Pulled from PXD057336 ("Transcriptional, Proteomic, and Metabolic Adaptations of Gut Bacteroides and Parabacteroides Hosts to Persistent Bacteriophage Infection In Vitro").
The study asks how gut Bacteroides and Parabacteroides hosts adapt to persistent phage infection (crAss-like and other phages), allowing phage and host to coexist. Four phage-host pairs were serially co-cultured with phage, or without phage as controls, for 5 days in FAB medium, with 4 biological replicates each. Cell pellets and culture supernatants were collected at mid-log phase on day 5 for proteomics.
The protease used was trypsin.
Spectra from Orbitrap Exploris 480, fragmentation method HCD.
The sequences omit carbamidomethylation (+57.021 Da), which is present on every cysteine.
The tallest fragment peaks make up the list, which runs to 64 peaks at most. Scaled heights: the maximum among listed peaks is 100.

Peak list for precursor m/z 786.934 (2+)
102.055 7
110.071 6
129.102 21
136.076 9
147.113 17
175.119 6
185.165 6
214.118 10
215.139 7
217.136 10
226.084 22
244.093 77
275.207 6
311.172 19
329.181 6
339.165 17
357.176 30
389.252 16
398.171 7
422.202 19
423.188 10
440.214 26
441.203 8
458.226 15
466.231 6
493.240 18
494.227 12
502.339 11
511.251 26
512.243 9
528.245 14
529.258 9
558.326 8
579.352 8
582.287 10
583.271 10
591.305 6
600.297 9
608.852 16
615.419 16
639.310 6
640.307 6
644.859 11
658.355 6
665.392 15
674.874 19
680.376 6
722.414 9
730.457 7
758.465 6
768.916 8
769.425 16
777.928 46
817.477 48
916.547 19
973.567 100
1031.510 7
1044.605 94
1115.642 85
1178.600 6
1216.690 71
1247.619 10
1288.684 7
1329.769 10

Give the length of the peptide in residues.
15 residues.

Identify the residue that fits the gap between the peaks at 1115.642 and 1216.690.
Gap: 101.048 | Match: threonine (T) | Residue mass: 101.048

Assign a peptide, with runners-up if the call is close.
ENLTAAGVSDLLNKK (0.99)

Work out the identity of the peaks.
| m/z | ion |
|---|---|
| 102.06 | a1 |
| 129.10 | y1-H2O |
| 147.11 | y1 |
| 215.14 | internal LT |
| 226.08 | b2-H2O |
| 244.09 | b2 |
| 275.21 | y2 |
| 329.18 | a3 |
| 339.17 | b3-H2O |
| 357.18 | b3 |
| 389.25 | y3 |
| 440.21 | b4-H2O |
| 441.20 | b4-NH3 |
| 458.23 | b4 |
| 502.34 | y4 |
| 511.25 | b5-H2O |
| 529.26 | b5 |
| 558.33 | y11²⁺ |
| 582.29 | b6-H2O |
| 583.27 | b6-NH3 |
| 600.30 | b6 |
| 608.85 | y12²⁺ |
| 615.42 | y5 |
| 639.31 | b7-H2O |
| 665.39 | y13²⁺ |
| 722.41 | y14²⁺ |
| 777.93 | precursor-H2O²⁺ |
| 817.48 | y7 |
| 916.55 | y8 |
| 973.57 | y9 |
| 1044.61 | y10 |
| 1115.64 | y11 |
| 1216.69 | y12 |
| 1329.77 | y13 |